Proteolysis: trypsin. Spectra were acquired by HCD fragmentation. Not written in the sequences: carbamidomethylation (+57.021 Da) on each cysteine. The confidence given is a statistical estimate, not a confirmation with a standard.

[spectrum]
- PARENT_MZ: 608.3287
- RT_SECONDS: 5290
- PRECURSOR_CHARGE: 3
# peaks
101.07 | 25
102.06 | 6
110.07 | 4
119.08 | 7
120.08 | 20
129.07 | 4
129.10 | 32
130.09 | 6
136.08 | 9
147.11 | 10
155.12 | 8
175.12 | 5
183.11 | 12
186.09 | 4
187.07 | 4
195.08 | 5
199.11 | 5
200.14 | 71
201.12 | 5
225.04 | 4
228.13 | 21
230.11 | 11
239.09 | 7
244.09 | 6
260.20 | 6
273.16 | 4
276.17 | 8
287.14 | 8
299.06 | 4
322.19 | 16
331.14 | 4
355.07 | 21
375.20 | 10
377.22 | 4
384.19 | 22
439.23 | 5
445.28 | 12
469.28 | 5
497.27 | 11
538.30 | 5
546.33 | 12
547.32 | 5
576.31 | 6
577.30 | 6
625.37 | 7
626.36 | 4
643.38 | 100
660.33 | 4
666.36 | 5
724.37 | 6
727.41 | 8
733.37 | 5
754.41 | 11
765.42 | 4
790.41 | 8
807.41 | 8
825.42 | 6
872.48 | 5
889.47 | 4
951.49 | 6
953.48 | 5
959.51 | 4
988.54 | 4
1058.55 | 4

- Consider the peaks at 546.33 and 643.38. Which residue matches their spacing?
  Observed difference: 97.05. Matching residue: proline (P). Residue mass: 97.05.

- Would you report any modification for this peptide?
  The answer is no.

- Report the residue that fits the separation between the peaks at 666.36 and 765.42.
  gap=99.06; residue=valine (V); residue mass=99.07

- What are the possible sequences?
  NLFKYVGETQPTGQIK, 0.99

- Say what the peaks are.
  101.07 is immonium Q; 102.06 is immonium E; 120.08 is immonium F; 129.10 is y1-H2O; 130.09 is y1-NH3; 136.08 is immonium Y; 147.11 is y1; 186.09 is internal-GQ; 187.07 is internal-GE; 199.11 is internal-PT; 200.14 is a2; 228.13 is b2; 230.11 is internal-TQ; 260.20 is y2; 276.17 is internal-FK; 287.14 is internal-TGQ; 322.19 is y6²⁺; 375.20 is b3; 377.22 is y7-H2O²⁺; 384.19 is internal-QPTG; 439.23 is internal-FKY; 445.28 is y4; 497.27 is internal-PTGQI; 546.33 is y5; 625.37 is y6-H2O; 643.38 is y6; 666.36 is b5; 754.41 is y7-NH3; 765.42 is b6; 872.48 is y8; 951.49 is b8; 1058.55 is y10

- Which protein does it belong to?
  Deoxynucleoside triphosphate triphosphohydrolase SAMHD1 (SAMHD1, Q9Y3Z3), residues 452 to 467.

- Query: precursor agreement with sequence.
  The error is +1.0 ppm relative to the theoretical m/z of 608.3281.

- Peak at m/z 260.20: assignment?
  mz=260.20; ion=y2; description=the last 2 residues (IK), charge 1+

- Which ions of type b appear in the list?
  b2, b3, b5, b6 and b8.